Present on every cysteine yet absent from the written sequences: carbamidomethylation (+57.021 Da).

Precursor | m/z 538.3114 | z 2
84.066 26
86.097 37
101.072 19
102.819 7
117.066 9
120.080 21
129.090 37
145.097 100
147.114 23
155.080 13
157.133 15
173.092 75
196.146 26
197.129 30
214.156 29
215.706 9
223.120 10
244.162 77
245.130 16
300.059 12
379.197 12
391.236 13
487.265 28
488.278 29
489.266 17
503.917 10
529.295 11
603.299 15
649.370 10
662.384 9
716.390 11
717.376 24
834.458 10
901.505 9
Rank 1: QIATALSFPK [98%]
Mods: none
Theoretical neutral mass: 1074.6073 Da
Mass error: +0.8 ppm
Explained intensity: 30%
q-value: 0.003
Taxon: Streptococcus pneumoniae
Measured neutral mass: 1074.608 Da
Order not shown by the fragments: Q1-I2, A3-T4, A5-S7
Labelled peaks: y2 244.162, immonium L/I 86.097, a2 214.156, y1 147.114, immonium F 120.080, a1 101.072, y3 391.236, y8 834.458, y6 662.384

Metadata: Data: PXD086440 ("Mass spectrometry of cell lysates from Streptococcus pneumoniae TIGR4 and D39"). The study's record names Streptococcus pneumoniae TIGR4 and Streptococcus pneumoniae D39. Conditions of this sample: strain: TIGR4; genotype: wild type; material: cell lysate; extract: size-exclusion fractions 4-5, >10 kDa, SDS-PAGE band. The protein sample was treated with trypsin for digestion. For these measurements the instrument was Q Exactive HF.